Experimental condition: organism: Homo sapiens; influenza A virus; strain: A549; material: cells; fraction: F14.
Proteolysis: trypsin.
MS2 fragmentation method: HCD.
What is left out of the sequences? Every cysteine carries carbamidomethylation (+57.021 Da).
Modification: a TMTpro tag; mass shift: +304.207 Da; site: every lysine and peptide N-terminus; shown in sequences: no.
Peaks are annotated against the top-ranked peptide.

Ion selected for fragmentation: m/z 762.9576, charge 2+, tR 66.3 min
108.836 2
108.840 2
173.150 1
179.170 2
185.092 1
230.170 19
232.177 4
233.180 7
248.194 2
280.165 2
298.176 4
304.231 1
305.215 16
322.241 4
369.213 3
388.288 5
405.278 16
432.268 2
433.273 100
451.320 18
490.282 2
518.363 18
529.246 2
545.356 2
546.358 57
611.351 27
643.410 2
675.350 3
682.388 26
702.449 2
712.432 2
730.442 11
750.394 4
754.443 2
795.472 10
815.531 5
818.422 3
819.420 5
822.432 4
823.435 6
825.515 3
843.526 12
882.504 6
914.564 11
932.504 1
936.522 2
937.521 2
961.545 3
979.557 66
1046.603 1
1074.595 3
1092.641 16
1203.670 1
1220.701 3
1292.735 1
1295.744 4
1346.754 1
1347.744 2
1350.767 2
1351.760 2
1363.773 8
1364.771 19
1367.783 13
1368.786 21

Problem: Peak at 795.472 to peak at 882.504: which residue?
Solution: The gap comes to 87.032. The residue that fits is serine (S), residue mass 87.032.

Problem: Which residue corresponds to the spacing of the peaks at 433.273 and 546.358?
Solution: The residue mass of leucine or isoleucine (L/I) is 113.084, which matches the gap of 113.085.

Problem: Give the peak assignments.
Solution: 451.32 y1 +K, 611.35 y2 +C, 682.39 y3 +A, 795.47 y4 +L, 882.50 y5 +S, 979.56 y6 +P, 490.28 y6++, 1092.64 y7 +L, 433.27 b1 +Q, 546.36 b2 +L, 643.41 b3 +P, 730.44 b4 +S, 843.53 b5 +L, 914.56 b6 +A, 1074.60 b7 +C, 961.55 y6-H2O, 712.43 b4-H2O, 825.52 b5-H2O, 405.28 a1, 518.36 a2, 702.45 a4, 815.53 a5, 1046.60 a7, 754.44 precursor-NH3++, 185.09 int PS, 280.17 int LPS-H2O, 298.18 int LPS, 369.21 int PSLA, 529.25 int PSLAC, 305.22 intact tag

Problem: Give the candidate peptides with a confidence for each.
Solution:
1. QLPSLACK	near certain

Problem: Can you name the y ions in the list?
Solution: y1, y2, y3, y4, y5, y6 and y7.

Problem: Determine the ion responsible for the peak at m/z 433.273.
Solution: The peak at m/z 433.273 comes from b1, that is, the first residue (Q), charge 1+.

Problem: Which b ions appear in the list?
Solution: b1, b2, b3, b4, b5, b6 and b7.

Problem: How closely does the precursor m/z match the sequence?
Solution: The computed m/z is 762.9568; the error is therefore +1.0 ppm.